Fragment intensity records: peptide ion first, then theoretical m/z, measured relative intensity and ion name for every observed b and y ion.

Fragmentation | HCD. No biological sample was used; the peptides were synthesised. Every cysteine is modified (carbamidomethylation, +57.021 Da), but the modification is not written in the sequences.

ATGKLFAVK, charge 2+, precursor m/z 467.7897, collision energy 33
[147.113 999] [y1]
[173.092 370] [b2]
[246.181 290] [y2]
[317.218 260] [y3]
[353.237 140] [y6²⁺]
[358.208 70] [b4]
[381.747 380] [y7²⁺]
[432.271 879] [y8²⁺]
[464.287 430] [y4]
[471.293 160] [b5]
[577.371 689] [y5]
[618.361 320] [b6]
[689.398 440] [b7]
[705.466 140] [y6]
[762.487 979] [y7]
[788.466 100] [b8]
[863.535 160] [y8]

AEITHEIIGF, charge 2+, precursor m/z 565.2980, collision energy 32
[166.086 819] [y1]
[201.087 130] [b2]
[223.108 779] [y2]
[314.171 10] [b3]
[336.192 60] [y3]
[341.164 40] [b6²⁺]
[415.219 20] [b4]
[552.278 140] [b5]
[681.320 999] [b6]
[794.404 899] [b7]
[816.425 20] [y7]
[907.488 260] [b8]
[929.509 20] [y8]
[964.510 100] [b9]

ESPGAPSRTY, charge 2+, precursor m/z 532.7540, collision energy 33
[182.081 40] [y1]
[217.082 50] [b2]
[312.161 80] [y5²⁺]
[347.680 20] [y6²⁺]
[424.717 769] [y8²⁺]
[439.230 10] [y3]
[442.193 10] [b5]
[468.233 10] [y9²⁺]
[526.262 40] [y4]
[623.315 999] [y5]
[694.352 170] [y6]
[751.373 470] [y7]
[848.426 210] [y8]

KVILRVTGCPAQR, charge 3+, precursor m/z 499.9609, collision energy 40
[175.119 509] [y1]
[228.171 50] [b2]
[236.137 40] [y4²⁺]
[303.178 40] [y2]
[341.255 10] [b3]
[374.215 50] [y3]
[454.339 20] [b4]
[471.267 230] [y4]
[522.772 60] [y9²⁺]
[579.314 240] [y10²⁺]
[631.298 40] [y5]
[635.856 999] [y11²⁺]
[685.390 849] [y12²⁺]
[688.320 120] [y6]
[789.367 160] [y7]
[888.436 150] [y8]

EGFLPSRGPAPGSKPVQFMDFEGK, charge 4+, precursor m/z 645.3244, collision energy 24
[187.071 24] [b2]
[204.134 24] [y2]
[334.140 71] [b3]
[480.245 12] [y4]
[522.926 82] [y14³⁺]
[599.284 24] [y10²⁺]
[679.007 35] [y19³⁺]
[711.358 999] [y20³⁺]
[735.358 12] [y13²⁺]
[749.053 94] [y21³⁺]
[749.374 129] [b21³⁺]
[783.885 670] [y14²⁺]
[798.075 35] [y22³⁺]
[817.083 12] [y23³⁺]
[1197.561 24] [y10]

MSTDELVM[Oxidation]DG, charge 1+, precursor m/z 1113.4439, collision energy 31
[219.080 662] [b2]
[320.127 487] [b3]
[338.102 999] [y3]
[435.154 699] [b4]
[437.170 462] [y4]
[564.197 799] [b5]
[677.281 861] [b6]
[776.349 400] [b7]

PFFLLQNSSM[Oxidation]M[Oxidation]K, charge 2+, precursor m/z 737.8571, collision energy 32
[147.113 250] [y1]
[245.128 999] [b2]
[294.148 110] [y2]
[392.197 949] [b3]
[441.184 50] [y3]
[485.720 20] [y8²⁺]
[505.281 350] [b4]
[528.216 90] [y4]
[615.248 120] [y5]
[618.365 130] [b5]
[746.424 50] [b6]
[857.349 240] [y7]
[860.466 20] [b7]
[947.499 170] [b8]
[970.433 310] [y8]
[1083.517 150] [y9]
[1230.586 130] [y10]
[1377.654 40] [y11]

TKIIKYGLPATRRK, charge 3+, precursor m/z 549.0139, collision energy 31
[147.113 60] [y1]
[230.150 290] [b2]
[343.234 180] [b3]
[364.730 10] [y6²⁺]
[449.783 70] [y8²⁺]
[456.318 70] [b4]
[531.314 300] [y9²⁺]
[543.340 130] [b10²⁺]
[595.362 410] [y10²⁺]
[651.904 709] [y11²⁺]
[708.446 999] [y12²⁺]
[772.493 10] [y13²⁺]

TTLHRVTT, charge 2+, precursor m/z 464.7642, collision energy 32
[120.066 60] [y1]
[203.103 360] [b2]
[307.174 420] [y5²⁺]
[354.711 130] [b6²⁺]
[363.716 250] [y6²⁺]
[405.235 100] [b7²⁺]
[414.240 110] [y7²⁺]
[476.283 240] [y4]
[613.342 999] [y5]
[726.426 839] [y6]
[827.473 120] [y7]

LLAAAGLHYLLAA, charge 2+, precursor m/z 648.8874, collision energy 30
[161.092 519] [y2]
[227.175 999] [b2]
[274.176 70] [y3]
[298.213 420] [b3]
[369.250 110] [b4]
[440.287 40] [b5]
[455.761 180] [b9²⁺]
[497.308 30] [b6]
[512.303 90] [b10²⁺]
[568.845 30] [b11²⁺]
[687.382 100] [y6]
[747.451 110] [b8]
[857.488 90] [y8]
[910.515 879] [b9]
[928.525 130] [y9]
[999.562 190] [y10]
[1023.599 589] [b10]
[1070.599 490] [y11]
[1136.683 300] [b11]
[1183.683 50] [y12]
[1207.720 30] [b12]